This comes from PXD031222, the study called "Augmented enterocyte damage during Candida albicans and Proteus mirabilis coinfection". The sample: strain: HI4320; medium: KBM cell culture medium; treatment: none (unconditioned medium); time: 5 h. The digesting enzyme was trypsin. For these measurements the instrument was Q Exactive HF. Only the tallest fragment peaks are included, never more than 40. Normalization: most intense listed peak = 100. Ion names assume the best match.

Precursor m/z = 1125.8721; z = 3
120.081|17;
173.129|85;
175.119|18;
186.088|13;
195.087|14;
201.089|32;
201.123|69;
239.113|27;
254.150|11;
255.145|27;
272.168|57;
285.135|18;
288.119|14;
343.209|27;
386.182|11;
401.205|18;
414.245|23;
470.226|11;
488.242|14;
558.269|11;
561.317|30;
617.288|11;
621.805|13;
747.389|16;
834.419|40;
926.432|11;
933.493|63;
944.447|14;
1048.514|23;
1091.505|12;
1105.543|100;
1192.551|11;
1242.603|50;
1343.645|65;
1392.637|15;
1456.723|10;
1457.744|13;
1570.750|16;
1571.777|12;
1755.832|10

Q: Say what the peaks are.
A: y10 1105.543; a2 173.129; b2 201.123; y12 1343.645; y8 933.493; y2 272.168; y11 1242.603; y7 834.419; internal AE 201.089; y5 561.317; internal TH 239.113; y3 343.209; y2-NH3 255.145; y4 414.245; y9 1048.514; b4 401.205; y1 175.119; internal HF 285.135; imm. F 120.081; y6 747.389; y14 1570.750; b13 1392.637; b9 944.447; internal HG 195.087; internal AES 288.119; b5 488.242; y11(2+) 621.805; internal NA 186.088; b10 1091.505; internal THF 386.182; b5-H2O 470.226; b6-H2O 617.288; b11 1192.551; b9-H2O 926.432; b3-H2O 254.150; y13 1456.723; y16 1755.832

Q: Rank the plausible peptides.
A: SLAESFATHFTAELDNANITHGDVSWFAAPR
Conf.: near certain, 99%

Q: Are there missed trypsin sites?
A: The peptide contains none.

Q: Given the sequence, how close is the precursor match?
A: The calculated m/z is 1125.8725, so the error is -0.3 ppm.

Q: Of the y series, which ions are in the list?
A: y1, y2, y3, y4, y5, y6, y7, y8, y9, y10, y11, y12, y13, y14 and y16.